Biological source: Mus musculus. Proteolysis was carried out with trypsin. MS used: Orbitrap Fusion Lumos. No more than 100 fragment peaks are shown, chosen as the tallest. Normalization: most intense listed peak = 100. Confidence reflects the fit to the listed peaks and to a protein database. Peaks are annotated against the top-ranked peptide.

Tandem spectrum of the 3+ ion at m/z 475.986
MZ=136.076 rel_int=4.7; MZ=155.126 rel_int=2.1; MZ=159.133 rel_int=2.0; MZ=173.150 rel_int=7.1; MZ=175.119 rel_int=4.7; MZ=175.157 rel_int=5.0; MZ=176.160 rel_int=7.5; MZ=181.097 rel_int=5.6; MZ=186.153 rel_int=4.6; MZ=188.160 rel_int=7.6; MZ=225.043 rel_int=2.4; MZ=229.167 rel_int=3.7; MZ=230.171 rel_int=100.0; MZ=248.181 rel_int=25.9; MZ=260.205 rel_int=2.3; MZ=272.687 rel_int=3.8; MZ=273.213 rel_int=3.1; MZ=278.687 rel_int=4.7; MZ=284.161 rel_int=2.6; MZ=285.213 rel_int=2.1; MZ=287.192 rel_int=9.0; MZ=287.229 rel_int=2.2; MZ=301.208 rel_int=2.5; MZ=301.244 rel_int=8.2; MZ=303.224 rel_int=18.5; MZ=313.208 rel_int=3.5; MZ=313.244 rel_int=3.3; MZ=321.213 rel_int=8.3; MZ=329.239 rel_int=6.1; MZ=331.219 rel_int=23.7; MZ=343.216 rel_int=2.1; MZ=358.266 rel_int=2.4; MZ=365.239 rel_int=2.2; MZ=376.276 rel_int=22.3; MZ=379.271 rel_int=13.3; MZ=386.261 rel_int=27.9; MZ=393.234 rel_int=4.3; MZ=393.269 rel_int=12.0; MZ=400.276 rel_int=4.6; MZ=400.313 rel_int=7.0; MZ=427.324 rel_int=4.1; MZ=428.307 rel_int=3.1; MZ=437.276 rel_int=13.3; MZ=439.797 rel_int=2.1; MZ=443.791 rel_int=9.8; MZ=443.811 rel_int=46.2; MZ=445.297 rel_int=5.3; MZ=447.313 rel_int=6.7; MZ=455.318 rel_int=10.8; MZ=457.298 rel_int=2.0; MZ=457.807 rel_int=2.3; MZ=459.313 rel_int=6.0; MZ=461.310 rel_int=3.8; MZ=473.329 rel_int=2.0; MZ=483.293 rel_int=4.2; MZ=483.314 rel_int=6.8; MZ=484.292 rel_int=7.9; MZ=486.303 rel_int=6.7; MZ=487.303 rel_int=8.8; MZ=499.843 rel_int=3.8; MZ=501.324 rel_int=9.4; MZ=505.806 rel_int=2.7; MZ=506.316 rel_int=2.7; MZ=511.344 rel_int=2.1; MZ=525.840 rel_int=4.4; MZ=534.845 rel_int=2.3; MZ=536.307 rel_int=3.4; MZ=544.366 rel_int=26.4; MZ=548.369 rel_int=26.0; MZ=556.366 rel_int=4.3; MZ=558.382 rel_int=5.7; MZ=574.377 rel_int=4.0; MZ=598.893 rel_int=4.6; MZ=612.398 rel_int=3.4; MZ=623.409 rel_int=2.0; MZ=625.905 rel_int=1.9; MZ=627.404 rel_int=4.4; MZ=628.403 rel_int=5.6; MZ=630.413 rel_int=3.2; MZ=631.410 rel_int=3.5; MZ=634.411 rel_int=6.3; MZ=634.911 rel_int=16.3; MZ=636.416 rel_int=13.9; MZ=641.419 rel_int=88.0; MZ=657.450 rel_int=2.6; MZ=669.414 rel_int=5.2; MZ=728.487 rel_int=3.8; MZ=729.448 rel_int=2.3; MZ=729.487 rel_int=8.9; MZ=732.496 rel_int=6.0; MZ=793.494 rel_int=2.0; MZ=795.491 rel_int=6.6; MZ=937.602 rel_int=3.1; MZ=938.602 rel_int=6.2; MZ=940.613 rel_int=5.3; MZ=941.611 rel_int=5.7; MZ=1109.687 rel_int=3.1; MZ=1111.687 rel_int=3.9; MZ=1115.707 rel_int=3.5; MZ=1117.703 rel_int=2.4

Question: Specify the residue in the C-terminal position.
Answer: K, that is, lysine.

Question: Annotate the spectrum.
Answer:
- 230.171: cleaved tag
- 272.687: y3(2+)
- 303.224: a1
- 321.213: y4(2+)
- 331.219: b1
- 358.266: y1-H2O
- 376.276: y1
- 393.269: b3(2+)
- 400.276: a2
- 447.313: y2
- 499.843: y5(2+)
- 525.840: b6(2+)
- 544.366: y3
- 548.369: y6(2+)
- 623.409: y4-H2O
- 641.419: y4

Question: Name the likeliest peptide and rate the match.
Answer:
1. [+229.1629]-TPK[+229.1629]PPAK[+229.1629] (0.99)

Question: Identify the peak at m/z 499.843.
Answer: m/z 499.843 = y5(2+); the last 5 residues (KPPAK), charge 2+.

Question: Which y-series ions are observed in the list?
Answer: y1, y2, y3, y4, y5 and y6.

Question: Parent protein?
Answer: Nucleolar and coiled-body phosphoprotein 1 (Nolc1, E9Q5C9), residues 488 to 494.

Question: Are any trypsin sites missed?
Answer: Missed cleavages: none.